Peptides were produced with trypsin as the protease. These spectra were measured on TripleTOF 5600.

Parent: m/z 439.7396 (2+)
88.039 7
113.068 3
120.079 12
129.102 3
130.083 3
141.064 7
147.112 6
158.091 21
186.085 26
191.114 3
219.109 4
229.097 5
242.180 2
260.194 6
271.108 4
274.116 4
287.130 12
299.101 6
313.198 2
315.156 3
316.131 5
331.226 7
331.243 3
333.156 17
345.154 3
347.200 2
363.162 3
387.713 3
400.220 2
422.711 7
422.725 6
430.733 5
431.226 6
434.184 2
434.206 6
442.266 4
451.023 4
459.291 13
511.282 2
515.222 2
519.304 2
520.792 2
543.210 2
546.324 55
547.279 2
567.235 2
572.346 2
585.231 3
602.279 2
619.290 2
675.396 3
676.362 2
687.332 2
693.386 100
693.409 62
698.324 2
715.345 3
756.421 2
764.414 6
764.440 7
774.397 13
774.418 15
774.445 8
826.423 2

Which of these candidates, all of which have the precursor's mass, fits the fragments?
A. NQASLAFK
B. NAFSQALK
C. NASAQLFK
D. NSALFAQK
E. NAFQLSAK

Select B (NAFSQALK).

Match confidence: high
Labelled peaks: F immonium (120.08), y1-H2O (129.10), y1 (147.11), a2 (158.09), b2 (186.09), y2 (260.19), b3-NH3 (316.13), b3 (333.16), int FSQ-H2O (345.15), y6++ (347.20), int FSQ (363.16), int SQAL (400.22), p-H2O++ (430.73), p-NH3++ (431.23), y4-NH3 (442.27), y4 (459.29), y5 (546.32), b6 (619.29), y6-H2O (675.40), y6-NH3 (676.36), y6 (693.39), b7-NH3 (715.35), y7 (764.44)